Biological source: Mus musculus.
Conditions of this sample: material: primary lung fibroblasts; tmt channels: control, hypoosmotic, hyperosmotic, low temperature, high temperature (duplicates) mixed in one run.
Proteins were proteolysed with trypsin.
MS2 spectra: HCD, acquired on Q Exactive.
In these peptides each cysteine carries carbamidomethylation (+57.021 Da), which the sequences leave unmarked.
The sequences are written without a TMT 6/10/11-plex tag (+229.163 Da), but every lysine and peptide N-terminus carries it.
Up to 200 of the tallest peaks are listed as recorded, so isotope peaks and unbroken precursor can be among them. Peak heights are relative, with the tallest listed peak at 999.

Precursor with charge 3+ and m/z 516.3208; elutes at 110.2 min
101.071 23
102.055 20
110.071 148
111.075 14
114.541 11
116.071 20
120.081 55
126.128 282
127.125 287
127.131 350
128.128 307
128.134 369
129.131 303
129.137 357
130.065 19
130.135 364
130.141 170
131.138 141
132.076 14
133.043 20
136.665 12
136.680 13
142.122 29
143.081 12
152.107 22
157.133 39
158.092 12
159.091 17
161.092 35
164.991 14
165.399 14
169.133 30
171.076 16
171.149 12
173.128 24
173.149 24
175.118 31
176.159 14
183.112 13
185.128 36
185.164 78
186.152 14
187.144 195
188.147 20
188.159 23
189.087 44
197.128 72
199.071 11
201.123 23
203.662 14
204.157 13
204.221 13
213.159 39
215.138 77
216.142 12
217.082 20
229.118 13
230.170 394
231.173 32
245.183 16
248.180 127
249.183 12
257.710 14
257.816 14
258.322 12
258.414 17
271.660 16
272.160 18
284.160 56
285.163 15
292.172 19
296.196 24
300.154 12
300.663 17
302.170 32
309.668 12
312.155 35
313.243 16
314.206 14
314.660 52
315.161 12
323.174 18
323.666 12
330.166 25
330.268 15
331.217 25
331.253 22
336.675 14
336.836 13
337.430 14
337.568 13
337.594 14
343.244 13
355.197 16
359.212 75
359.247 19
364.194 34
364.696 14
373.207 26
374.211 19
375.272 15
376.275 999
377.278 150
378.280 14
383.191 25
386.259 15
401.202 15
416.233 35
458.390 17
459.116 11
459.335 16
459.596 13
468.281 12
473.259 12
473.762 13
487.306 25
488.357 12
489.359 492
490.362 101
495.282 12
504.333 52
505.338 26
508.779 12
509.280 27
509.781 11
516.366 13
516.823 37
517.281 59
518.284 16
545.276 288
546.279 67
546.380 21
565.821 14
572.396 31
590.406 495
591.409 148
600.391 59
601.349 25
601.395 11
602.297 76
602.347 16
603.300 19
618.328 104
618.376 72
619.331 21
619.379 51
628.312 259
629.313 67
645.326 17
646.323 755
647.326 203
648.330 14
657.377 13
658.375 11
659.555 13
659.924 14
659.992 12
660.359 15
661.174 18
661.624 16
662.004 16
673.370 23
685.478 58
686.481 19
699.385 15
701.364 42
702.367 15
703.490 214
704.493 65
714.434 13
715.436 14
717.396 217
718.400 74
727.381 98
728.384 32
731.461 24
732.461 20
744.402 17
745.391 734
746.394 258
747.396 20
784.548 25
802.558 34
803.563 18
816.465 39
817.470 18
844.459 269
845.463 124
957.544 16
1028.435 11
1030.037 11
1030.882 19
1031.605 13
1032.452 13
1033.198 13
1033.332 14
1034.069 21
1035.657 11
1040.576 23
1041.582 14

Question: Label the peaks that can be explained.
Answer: 376.275 [y(1) +K], 489.359 [y(2) +L], 245.183 [y(2)^2], 590.406 [y(3) +T], 703.490 [y(4) +L], 802.558 [y(5) +V], 359.212 [b(1) +E], 416.233 [b(2) +G], 545.276 [b(3) +E], 646.323 [b(4) +T], 745.391 [b(5) +V], 844.459 [b(6) +V], 957.544 [b(7) +L], 359.247 [y(1)-NH3], 572.396 [y(3)-H2O], 685.478 [y(4)-H2O], 343.244 [y(4)-H2O^2], 784.548 [y(5)-H2O], 628.312 [b(4)-H2O], 727.381 [b(5)-H2O], 1040.576 [b(8)-H2O], 331.217 [a(1)], 618.328 [a(4)], 717.396 [a(5)], 816.465 [a(6)], 173.128 [int. TV-CO], 183.112 [int. TV-H2O], 185.164 [int. VL-CO], 187.144 [int. LT-CO], 197.128 [int. LT-H2O], 201.123 [int. TV], 213.159 [int. VL], 215.138 [int. LT], 296.196 [int. VLT-H2O], 312.155 [int. ETV-H2O], 314.206 [int. VLT], 330.166 [int. ETV], 102.055 [imm. E], 230.170 [cleaved tag], 126.128 [reporter], 127.125 [reporter], 127.131 [reporter], 128.128 [reporter], 128.134 [reporter], 129.131 [reporter], 129.137 [reporter], 130.135 [reporter], 130.141 [reporter], 131.138 [reporter], 188.147 [int. LT-CO iso1], 216.142 [int. LT iso1], 231.173 [cleaved tag iso1], 377.278 [y(1) iso1], 378.280 [y(1) iso2], 490.362 [y(2) iso1], 546.279 [b(3) iso1], 591.409 [y(3) iso1], 619.331 [a(4) iso1], 629.313 [b(4)-H2O iso1], 647.326 [b(4) iso1], 648.330 [b(4) iso2], 686.481 [y(4)-H2O iso1], 704.493 [y(4) iso1], 718.400 [a(5) iso1], 728.384 [b(5)-H2O iso1], 746.394 [b(5) iso1], 747.396 [b(5) iso2], 803.563 [y(5) iso1], 817.470 [a(6) iso1], 845.463 [b(6) iso1], 1041.582 [b(8)-H2O iso1]

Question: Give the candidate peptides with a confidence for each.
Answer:
* EGETVVLTLK (confidence 0.99)

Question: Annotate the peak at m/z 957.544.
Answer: m/z: 957.544 | Ion: b(7) | Description: the first 7 residues (EGETVVL), charge 1+

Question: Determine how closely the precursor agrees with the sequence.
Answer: Calculated m/z: 516.3201; error: +1.4 ppm.